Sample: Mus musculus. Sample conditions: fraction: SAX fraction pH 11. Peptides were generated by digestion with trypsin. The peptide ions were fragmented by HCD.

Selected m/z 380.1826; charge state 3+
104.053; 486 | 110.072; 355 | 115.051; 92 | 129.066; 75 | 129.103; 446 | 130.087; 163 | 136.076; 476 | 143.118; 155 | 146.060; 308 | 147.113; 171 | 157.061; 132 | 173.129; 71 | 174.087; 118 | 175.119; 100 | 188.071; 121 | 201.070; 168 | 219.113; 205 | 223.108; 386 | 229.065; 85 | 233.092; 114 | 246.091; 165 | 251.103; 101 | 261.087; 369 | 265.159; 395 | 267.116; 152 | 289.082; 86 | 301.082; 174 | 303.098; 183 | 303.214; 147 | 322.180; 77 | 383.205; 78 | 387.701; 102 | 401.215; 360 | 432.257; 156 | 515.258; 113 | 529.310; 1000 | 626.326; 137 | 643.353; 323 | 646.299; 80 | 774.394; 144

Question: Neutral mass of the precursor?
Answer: The value is 1137.526 Da, the product of (m/z − 1.00728) and 3.

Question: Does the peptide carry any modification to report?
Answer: Modifications to report: none.

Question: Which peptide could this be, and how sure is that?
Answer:
1. NSYMNPERK | 0.99

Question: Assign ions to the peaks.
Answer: 104.053 is imm. M, 129.103 is y1-H2O, 130.087 is y1-NH3, 136.076 is imm. Y, 147.113 is y1, 174.087 is a2, 223.108 is SY-CO internal, 233.092 is SY-H2O internal, 246.091 is MN internal, 251.103 is SY internal, 265.159 is y4 2+, 303.214 is y2, 322.180 is y5 2+, 383.205 is PER internal, 387.701 is y6 2+, 432.257 is y3, 529.310 is y4, 626.326 is y5-NH3, 643.353 is y5, 774.394 is y6